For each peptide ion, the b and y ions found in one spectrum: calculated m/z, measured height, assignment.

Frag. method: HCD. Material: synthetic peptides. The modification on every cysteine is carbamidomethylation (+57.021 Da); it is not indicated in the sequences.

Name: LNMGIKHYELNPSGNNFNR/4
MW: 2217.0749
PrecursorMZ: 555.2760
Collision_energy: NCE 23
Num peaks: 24
175.119 2 y1
228.134 5 b2
275.640 2 y4++
289.162 9 y2
332.662 4 y5++
361.172 4 y6++
436.230 21 y3
438.561 4 b11+++
453.215 9 y8++
499.922 5 b13+++
529.280 2 b5
543.774 4 b9++
550.273 53 y4
594.958 5 b16+++
600.316 4 b10++
657.337 100 b11++
664.316 12 y5
702.338 4 y18+++
721.338 39 y6
749.380 12 b13++
777.890 9 b14++
808.370 2 y7
834.912 12 b15++
891.933 5 b16++

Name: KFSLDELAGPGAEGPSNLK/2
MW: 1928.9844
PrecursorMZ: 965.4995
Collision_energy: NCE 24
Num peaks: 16
591.314 36 b5
615.346 45 y6
720.356 18 b6
744.389 9 y7
833.440 27 b7
892.447 18 b18++
904.477 64 b8
961.499 27 b9
969.500 55 y10
1026.521 100 y11
1097.559 55 y12
1186.610 9 b12
1210.643 18 y13
1315.653 27 b13
1339.685 18 y14
1654.828 9 y17

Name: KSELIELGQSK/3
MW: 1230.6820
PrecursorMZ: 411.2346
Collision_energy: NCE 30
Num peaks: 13
147.113 16 y1
173.092 1 b3++
216.134 19 b2
234.145 45 y2
266.658 8 y5++
345.177 22 b3
362.203 8 y3
419.225 100 y4
458.261 85 b4
532.309 67 y5
571.345 34 b5
661.352 46 y6
700.388 22 b6

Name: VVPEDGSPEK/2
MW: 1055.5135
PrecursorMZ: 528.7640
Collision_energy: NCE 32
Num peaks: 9
147.113 4 y1
199.144 11 b2
373.208 10 y3
429.696 100 y8++
460.240 1 y4
517.262 7 y5
632.289 17 y6
761.331 13 y7
858.384 46 y8